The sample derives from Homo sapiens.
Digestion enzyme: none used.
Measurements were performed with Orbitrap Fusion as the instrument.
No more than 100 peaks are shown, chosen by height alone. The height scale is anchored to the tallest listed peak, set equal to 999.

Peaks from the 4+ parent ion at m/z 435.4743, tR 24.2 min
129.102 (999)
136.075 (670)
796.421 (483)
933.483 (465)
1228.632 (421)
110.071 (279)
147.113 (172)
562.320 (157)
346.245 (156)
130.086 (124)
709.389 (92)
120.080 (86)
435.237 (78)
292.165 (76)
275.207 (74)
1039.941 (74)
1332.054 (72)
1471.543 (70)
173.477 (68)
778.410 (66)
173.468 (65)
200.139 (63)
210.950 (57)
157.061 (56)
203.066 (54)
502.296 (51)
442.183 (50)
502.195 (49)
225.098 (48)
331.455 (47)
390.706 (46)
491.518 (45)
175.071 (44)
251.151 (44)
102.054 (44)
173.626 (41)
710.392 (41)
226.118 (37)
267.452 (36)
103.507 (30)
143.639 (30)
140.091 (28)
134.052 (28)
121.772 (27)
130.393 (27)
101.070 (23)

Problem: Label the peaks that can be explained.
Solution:
* 147.113 = y(1)
* 275.207 = y(2)
* 346.245 = y(3)
* 173.626 = y(3)++
* 562.320 = y(5)
* 709.389 = y(6)
* 796.421 = y(7)
* 933.483 = y(8)
* 292.165 = b(2)
* 129.102 = y(1)-H2O
* 130.086 = y(1)-NH3
* 778.410 = y(7)-H2O
* 1228.632 = y(11)-NH3
* 175.071 = int(SD-CO)
* 200.139 = int(AK)
* 203.066 = int(SD)
* 225.098 = int(HS)
* 251.151 = int(LH)
* 101.070 = immonium Q
* 102.054 = immonium E
* 110.071 = immonium H
* 120.080 = immonium F
* 136.075 = immonium Y
* 710.392 = y(6) iso1

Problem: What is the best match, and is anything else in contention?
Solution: YKSDQALHSFSEAKK, 99%

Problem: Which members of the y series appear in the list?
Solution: y1, y2, y3, y5, y6, y7 and y8.

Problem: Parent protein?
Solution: Lymphocyte antigen 75 (LY75, O60449), residues 1547 to 1561.

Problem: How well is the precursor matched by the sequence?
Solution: The theoretical m/z is 435.4744, which gives an error of -0.3 ppm.

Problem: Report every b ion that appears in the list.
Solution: b2.